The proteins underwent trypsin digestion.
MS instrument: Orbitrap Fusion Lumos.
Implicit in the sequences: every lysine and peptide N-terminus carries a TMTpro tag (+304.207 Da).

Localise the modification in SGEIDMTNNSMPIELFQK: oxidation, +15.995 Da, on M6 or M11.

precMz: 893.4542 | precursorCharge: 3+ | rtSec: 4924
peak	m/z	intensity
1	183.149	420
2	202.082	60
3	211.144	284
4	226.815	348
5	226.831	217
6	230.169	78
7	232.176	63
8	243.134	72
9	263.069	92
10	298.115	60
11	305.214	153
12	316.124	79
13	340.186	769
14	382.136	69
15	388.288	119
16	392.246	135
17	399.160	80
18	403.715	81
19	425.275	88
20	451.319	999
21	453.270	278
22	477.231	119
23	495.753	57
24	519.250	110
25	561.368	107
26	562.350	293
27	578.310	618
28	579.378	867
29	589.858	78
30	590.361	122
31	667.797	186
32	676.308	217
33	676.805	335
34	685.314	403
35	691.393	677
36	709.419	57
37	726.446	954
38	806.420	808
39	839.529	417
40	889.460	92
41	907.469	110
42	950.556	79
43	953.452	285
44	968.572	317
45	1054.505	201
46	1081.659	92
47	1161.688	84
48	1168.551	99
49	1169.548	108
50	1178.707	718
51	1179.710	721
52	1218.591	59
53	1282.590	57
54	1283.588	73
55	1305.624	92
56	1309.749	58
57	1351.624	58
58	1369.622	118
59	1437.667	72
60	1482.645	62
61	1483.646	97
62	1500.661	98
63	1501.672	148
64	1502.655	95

Modified at M6: SGEIDM[Oxidation]TNNSMPIELFQK. Ion evidence (b6 at 953.452, b7 at 1054.505 and b10 at 1369.622) fits M6, not M11.

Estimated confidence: 90%
Annotation: y1 = 451.319; y3 = 726.446; y2 = 579.378; b5 = 806.420; internal PIE = 340.186; y7+i = 1179.710; y7 = 1178.707; b4 = 691.393; b3 = 578.310; internal PI-28 = 183.149; y4 = 839.529; y5 = 968.572; y2-17 = 562.350; b6 = 953.452; internal PI = 211.144; internal PIEL = 453.270; b7 = 1054.505; whole tag = 305.214; b11+i = 1501.672; b1 = 392.246; b10 = 1369.622; b8+i = 1169.548; y2-18 = 561.368; b8 = 1168.551; b11 = 1500.661; b11-17 = 1483.646; y6 = 1081.659; b6-64 = 889.460; b10-64 = 1305.624; internal DM[Oxidation] = 263.069; y7-17 = 1161.688; internal NNS = 316.124; y5-18 = 950.556; y7(2+) = 589.858; b9+i = 1283.588; internal EI = 243.134; b11-18 = 1482.645; internal NS = 202.082; internal NNS-18 = 298.115; b9-64 = 1218.591; y8 = 1309.749; b9 = 1282.590; y3-17 = 709.419